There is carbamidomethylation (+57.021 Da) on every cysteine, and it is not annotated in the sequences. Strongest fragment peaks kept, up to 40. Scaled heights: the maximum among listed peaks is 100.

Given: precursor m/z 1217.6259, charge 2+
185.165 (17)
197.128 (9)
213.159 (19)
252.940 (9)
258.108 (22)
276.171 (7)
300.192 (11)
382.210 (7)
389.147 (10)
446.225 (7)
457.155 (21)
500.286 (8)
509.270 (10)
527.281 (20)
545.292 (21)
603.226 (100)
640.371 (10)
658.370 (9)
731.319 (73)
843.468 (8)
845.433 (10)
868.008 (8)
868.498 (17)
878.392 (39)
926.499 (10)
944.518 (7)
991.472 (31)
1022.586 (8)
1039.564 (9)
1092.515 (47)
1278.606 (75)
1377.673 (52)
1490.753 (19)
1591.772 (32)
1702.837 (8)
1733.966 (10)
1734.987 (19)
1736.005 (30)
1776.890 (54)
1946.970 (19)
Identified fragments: y5 603.226, y6 731.319, y7 878.392, y8 991.472, y9 1092.515, y10 1278.606, y11 1377.673, y12 1490.753, y13 1591.772, y15 1776.890, y17 1946.970, b2 213.159, b3 300.192, b6 545.292, b7 658.370, b9 843.468, b10 944.518, y14-NH3 1702.837, b6-H2O 527.281, b7-H2O 640.371, b10-H2O 926.499, b11-H2O 1039.564, a2 185.165, int FK 276.171, int PDED 457.155, int TIVW 500.286
Sequences that fit:
1) VISSTGIGQTIVWTLFKPDEDQ (very strong)
Chemical formula: C110H172N26O36
Theoretical neutral mass: 2433.2428 Da
Error: -2.3 ppm
Protein: GTP cyclohydrolase 1 feedback regulatory protein (NEMVEDRAFT_v1g194136, A7SW52)
Protein positions: 67-88
Species: Nematostella vectensis
Measured neutral mass: 2433.237 Da
Order not shown by the fragments: V1-I2, S4-T5, G8-Q9, P18-Q22

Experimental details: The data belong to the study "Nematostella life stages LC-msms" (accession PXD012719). Source organism: Nematostella vectensis. Digested with trypsin. MS/MS on Q Exactive, fragmentation by HCD.